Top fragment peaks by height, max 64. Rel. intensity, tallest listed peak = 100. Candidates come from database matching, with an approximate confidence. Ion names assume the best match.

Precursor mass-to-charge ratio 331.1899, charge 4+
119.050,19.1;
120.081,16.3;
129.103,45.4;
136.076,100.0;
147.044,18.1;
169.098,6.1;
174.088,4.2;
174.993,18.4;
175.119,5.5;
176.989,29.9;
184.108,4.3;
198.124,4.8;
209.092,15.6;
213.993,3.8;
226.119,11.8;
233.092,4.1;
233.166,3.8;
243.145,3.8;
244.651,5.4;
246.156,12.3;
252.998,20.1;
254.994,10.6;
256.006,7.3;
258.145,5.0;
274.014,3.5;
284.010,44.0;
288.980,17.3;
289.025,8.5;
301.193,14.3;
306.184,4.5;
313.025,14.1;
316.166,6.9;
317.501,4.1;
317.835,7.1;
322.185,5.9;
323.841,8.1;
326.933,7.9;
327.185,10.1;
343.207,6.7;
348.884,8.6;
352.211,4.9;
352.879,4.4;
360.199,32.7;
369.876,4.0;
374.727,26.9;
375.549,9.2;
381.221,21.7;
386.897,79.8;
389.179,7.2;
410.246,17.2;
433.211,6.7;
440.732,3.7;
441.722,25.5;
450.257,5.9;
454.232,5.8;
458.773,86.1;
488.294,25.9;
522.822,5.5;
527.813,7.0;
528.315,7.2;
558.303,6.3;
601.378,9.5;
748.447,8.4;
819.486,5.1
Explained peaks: 120.08 imm F, 136.08 imm Y, 169.10 PA internal, 175.12 y1, 243.15 NK internal, 244.65 y4(2+), 246.16 y2, 301.19 y5(2+), 306.18 y8(3+), 316.17 PAF internal, 326.93 precursor-17(4+), 327.19 precursor-17(4+) M+1, 348.88 y9(3+), 360.20 y3, 374.73 y6(2+), 386.90 y10(3+), 389.18 b3-17, 410.25 y7(2+), 450.26 y8-17(2+), 458.77 y8(2+), 488.29 y4, 522.82 y9(2+), 601.38 y5, 748.45 y6, 819.49 y7
Best hit: YNKPAFLKNAR - very high, 99%
Elemental formula: C61H96N18O15
Theoretical neutral mass: 1320.7303 Da
Precursor error: +0.2 ppm
Source protein: Ubiquitin-conjugating enzyme E2 T (UBE2T, Q9NPD8)
Protein positions: 134-144
Protein's organism: Homo sapiens
Measured neutral mass: 1320.730 Da

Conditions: The sample was sourced from Homo sapiens. enzyme=trypsin. MS/MS fragmentation: HCD.